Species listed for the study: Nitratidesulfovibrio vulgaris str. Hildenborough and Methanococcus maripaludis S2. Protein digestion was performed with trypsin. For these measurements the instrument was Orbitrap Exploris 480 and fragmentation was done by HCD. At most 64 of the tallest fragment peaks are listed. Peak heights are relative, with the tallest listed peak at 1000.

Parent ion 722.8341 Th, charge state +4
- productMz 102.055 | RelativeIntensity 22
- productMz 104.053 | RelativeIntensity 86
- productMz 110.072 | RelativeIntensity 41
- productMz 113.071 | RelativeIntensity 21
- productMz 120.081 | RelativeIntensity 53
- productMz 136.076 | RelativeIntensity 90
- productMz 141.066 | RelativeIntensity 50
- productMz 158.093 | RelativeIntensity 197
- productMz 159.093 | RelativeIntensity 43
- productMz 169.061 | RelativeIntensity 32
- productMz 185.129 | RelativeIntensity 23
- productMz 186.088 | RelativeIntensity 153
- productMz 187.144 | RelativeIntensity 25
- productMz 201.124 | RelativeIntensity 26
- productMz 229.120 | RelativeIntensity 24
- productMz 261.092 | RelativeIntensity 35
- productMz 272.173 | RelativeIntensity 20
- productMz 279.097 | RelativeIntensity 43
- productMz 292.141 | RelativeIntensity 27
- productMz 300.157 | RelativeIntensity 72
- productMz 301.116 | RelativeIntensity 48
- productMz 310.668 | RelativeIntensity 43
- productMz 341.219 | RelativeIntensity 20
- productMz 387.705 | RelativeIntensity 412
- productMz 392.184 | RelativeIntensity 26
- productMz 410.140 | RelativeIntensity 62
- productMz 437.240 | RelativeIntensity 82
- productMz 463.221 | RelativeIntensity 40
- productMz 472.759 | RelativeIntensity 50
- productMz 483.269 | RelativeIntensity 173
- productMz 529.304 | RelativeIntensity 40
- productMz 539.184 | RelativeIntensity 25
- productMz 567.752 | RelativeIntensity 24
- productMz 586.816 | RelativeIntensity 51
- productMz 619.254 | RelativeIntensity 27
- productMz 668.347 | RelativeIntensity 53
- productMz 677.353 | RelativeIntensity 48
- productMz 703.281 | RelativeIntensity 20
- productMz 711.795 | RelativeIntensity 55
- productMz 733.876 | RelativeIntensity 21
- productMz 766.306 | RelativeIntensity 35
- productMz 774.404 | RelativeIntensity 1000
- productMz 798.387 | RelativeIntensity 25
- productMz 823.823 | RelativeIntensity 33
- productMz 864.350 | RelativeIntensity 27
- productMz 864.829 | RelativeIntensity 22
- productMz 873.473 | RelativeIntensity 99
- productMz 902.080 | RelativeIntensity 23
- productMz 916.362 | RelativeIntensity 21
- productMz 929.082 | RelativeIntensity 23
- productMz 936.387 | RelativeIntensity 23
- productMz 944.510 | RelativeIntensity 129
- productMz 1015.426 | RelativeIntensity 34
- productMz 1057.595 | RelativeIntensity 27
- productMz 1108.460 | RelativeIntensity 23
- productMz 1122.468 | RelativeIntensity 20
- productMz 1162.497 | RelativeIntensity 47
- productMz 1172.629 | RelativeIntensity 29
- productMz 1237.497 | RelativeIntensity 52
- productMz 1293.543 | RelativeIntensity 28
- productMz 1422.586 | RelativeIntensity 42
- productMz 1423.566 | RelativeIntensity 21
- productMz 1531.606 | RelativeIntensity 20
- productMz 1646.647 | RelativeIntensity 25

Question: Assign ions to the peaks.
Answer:
mz,ion
272.173,y2 +PR
483.269,y4 +PN
310.668,y5(2+) +H
677.353,y6 +G
774.404,y7 +P
387.705,y7(2+)
873.473,y8 +V
437.240,y8(2+)
944.510,y9 +A
472.759,y9(2+)
1057.595,y10 +I
529.304,y10(2+)
1172.629,y11 +D
586.816,y11(2+)
668.347,y12(2+) +Y
798.387,y14(2+) +EM
186.088,b2 +NA
301.116,b3 +D
1015.426,b8
1162.497,b9 +F
1293.543,b10 +M
1422.586,b11 +E
711.795,b11(2+)
916.362,b14(2+) +MYD
169.061,b2-17
703.281,b11-17(2+)
158.093,a2
185.129,int IA
201.124,int DI-28
229.120,int DI
261.092,int ME
279.097,int YD
292.141,int PGH
300.157,int DIA
392.184,int YDI
410.140,int MYD
463.221,int YDIA
539.184,int EMYD
102.055,Imm-E
104.053,Imm-M
110.072,Imm-H
120.081,Imm-F
136.076,Imm-Y
159.093,Imm-W

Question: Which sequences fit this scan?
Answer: NADWNEREFMEMYDIAVPGHPNPR
Chance of being right: 99%

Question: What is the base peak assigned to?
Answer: The peak at m/z 774.404 belongs to y7, i.e. the last 7 residues (PGHPNPR), charge 1+.